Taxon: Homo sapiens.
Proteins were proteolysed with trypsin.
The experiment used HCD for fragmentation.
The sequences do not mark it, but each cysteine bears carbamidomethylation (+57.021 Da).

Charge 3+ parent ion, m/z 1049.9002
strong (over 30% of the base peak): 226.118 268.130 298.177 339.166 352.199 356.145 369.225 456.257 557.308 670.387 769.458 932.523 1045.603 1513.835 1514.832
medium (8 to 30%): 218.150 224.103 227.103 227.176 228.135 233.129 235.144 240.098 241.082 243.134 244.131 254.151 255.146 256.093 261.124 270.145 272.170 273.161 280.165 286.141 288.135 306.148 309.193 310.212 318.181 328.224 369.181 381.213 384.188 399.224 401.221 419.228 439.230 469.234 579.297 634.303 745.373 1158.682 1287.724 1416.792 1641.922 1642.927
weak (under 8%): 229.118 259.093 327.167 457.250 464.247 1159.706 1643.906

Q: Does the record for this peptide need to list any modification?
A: No modifications to list.

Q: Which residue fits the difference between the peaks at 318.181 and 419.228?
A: The observed gap, 101.047, agrees with the residue mass of threonine (T), 101.048.

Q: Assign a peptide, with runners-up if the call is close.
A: GFLTTTTLLAVDGTDKPEELLYVITSPPR
Confidence in the match: firm
Not ruled out: nothing close

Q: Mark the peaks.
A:
- 272.170: y2
- 369.225: y3
- 456.257: y4
- 557.308: y5
- 670.387: y6
- 769.458: y7
- 932.523: y8
- 1045.603: y9
- 1158.682: y10
- 1287.724: y11
- 1416.792: y12
- 1513.835: y13
- 1641.922: y14
- 318.181: b3
- 419.228: b4
- 255.146: y2-NH3
- 352.199: y3-NH3
- 439.230: y4-NH3
- 401.221: b4-H2O
- 227.103: internal PE
- 227.176: internal LL
- 241.082: internal EE-H2O
- 243.134: internal EL
- 244.131: internal DK
- 259.093: internal EE
- 286.141: internal AVD
- 310.212: internal TLL-H2O
- 328.224: internal TLL
- 356.145: internal PEE
- 399.224: internal LAVD
- 745.373: internal PEELLY
- 1514.832: y13 isotope
- 1642.927: y14 isotope

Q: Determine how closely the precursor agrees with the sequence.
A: Using the theoretical m/z of 1049.8990, one obtains an error of +1.2 ppm.

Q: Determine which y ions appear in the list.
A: y2, y3, y4, y5, y6, y7, y8, y9, y10, y11, y12, y13 and y14.